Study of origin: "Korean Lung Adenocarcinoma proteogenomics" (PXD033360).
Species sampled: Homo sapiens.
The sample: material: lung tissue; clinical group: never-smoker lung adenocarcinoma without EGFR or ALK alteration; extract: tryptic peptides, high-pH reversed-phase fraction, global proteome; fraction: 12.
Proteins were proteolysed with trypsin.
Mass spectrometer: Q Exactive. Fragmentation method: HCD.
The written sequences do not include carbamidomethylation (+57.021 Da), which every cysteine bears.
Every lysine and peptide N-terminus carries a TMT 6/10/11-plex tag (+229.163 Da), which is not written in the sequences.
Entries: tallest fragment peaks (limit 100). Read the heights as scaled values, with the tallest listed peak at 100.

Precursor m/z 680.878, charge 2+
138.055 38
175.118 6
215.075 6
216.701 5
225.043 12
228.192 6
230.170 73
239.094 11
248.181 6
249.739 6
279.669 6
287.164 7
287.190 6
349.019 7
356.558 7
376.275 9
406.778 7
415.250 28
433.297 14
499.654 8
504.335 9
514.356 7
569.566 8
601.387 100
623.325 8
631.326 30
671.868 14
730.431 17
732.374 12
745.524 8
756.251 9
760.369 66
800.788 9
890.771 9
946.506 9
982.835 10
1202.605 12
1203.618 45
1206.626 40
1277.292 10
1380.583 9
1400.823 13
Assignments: 376.275 [y1] | 433.297 [y2] | 504.335 [y3] | 601.387 [y4] | 730.431 [y5] | 946.506 [y7] | 287.190 [b1] | 415.250 [b2] | 631.326 [b4] | 760.369 [b5] | 732.374 [a5] | 671.868 [parent-H2O 2+] | 230.170 [whole tag]
Peptide: GQSEEPAGK
Confidence: very high
Modifications: only the fixed ones | Molecular formula: C52[13C]8H99N13[15N]2O20 | Calculated monoisotopic mass: 1359.7400 Da | Share of listed intensity explained: 54%